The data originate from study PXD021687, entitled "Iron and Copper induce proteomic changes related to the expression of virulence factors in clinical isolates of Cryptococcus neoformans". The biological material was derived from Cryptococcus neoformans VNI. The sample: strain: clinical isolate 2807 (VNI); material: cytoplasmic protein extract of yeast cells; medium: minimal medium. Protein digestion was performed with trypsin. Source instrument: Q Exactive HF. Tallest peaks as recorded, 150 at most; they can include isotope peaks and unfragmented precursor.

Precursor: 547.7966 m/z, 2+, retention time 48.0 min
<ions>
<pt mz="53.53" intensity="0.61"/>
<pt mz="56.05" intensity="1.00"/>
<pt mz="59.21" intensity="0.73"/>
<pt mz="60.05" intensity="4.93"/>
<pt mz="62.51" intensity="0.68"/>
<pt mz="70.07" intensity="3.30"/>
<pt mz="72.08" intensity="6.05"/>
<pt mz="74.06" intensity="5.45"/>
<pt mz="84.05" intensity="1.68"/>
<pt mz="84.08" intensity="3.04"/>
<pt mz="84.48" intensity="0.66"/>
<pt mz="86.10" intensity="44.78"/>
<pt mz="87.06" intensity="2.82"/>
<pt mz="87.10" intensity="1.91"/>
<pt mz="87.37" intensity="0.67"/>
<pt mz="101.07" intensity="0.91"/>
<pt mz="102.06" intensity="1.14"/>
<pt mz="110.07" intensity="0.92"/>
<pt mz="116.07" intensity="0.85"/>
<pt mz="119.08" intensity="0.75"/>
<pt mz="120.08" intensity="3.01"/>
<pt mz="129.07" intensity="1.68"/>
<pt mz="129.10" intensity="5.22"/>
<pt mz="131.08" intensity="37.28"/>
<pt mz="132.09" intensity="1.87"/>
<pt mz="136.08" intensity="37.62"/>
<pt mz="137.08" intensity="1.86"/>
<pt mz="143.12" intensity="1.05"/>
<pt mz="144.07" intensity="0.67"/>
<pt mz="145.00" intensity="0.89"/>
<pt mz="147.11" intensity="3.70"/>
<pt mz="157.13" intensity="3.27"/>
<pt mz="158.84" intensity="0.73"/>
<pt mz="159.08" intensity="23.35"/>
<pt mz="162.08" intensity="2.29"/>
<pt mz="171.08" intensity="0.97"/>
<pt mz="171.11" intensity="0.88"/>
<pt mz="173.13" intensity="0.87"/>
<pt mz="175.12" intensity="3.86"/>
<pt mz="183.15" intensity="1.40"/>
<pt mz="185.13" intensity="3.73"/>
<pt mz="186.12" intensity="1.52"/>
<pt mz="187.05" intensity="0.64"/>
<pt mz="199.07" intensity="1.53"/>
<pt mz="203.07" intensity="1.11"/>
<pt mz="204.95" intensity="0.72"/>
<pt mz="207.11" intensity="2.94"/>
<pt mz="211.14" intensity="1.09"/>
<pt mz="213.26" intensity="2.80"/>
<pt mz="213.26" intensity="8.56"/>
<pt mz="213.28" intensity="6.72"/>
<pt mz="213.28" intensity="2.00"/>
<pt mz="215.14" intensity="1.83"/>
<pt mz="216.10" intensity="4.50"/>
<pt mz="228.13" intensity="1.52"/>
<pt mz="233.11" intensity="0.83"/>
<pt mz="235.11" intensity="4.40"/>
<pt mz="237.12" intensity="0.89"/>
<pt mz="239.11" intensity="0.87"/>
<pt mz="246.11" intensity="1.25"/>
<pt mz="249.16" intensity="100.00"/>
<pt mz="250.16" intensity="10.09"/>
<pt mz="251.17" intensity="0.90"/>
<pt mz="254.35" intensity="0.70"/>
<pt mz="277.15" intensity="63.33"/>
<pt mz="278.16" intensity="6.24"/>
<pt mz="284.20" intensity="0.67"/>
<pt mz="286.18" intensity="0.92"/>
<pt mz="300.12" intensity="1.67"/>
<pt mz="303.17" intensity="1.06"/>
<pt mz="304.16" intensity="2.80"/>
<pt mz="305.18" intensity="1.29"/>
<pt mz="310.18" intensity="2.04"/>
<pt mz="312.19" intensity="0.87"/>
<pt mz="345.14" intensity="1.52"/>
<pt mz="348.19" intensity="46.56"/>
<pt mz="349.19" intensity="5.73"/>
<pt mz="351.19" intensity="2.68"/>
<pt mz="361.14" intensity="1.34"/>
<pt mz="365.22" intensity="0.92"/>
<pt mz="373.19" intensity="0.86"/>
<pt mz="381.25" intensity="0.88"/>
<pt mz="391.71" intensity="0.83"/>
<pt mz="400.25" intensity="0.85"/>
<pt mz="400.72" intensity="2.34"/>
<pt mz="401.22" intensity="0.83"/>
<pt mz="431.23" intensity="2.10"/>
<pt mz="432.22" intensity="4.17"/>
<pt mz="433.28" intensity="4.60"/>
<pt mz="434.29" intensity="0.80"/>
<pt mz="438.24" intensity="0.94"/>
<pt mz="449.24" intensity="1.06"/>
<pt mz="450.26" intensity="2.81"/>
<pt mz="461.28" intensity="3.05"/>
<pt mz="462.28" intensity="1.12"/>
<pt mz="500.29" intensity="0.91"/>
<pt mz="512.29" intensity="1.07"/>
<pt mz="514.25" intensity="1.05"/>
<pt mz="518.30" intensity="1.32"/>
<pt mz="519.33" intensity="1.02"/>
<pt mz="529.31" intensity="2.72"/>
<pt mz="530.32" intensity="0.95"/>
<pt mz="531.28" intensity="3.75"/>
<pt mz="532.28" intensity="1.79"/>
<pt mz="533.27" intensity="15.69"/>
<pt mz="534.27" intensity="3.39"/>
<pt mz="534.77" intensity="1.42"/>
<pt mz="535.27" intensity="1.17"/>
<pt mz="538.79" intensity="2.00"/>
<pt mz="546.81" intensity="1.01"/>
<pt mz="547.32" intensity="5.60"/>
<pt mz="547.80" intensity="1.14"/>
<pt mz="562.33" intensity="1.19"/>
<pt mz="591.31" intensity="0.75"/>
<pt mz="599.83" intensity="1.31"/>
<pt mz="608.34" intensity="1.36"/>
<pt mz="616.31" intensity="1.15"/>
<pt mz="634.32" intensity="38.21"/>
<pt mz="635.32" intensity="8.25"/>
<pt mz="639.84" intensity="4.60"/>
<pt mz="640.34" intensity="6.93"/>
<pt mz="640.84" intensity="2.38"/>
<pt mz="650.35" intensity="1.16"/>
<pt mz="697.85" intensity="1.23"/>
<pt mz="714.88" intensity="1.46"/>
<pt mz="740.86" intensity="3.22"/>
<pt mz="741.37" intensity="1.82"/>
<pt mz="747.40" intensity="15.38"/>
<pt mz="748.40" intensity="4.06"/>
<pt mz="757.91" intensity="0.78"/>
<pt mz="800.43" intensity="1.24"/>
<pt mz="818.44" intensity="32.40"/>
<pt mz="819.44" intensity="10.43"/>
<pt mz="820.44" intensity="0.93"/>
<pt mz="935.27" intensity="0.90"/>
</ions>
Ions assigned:
T immonium	74.06
E-18 immonium	84.05
L/I immonium	86.10
L/I immonium 13C	87.10
Q immonium	101.07
E immonium	102.06
Y immonium	136.08
Y immonium 13C	137.08
internal-AL-28	157.13
y1	175.12
internal-AL	185.13
internal-YA-28	207.11
internal-LT	215.14
internal-YA	235.11
a2	249.16
a2 13C	250.16
a2 13C2	251.17
b2	277.15
b2 13C	278.16
internal-ALT	286.18
y2	304.16
b3	348.19
b3 13C	349.19
y7-18(2+)	400.72
y7-18(2+) 13C	401.22
y3	432.22
a4	433.28
a4 13C	434.29
internal-YALT	449.24
b4	461.28
b4 13C	462.28
y4	533.27
y4 13C	534.27
y4 13C2	535.27
precursor-18(2+)	538.79
precursor(2+)	547.80
b5	562.33
y5-18	616.31
y5	634.32
y5 13C	635.32
y6	747.40
y6 13C	748.40
y7-18	800.43
y7	818.44
y7 13C	819.44
y7 13C2	820.44
Match: LYALTTQER
Assignment confidence: high, 99%
Other candidates: nothing close
Mods: none
Calculated mass: 1093.5768 Da
Explained intensity: 69%
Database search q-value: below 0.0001
Protein: Sec14 cytosolic factor (CNAG_03153, J9VUW7)
Protein positions: 135-143
Precursor neutral mass: 1093.579 Da
Order not fixed by the main ion series: L1-Y2
Probable second peptide in the scan: SASDPLTHEGLPEGTK [z=3] - y1 147.11, b2 159.08, b3 246.11, y3 305.18, b4 361.14, y5 531.28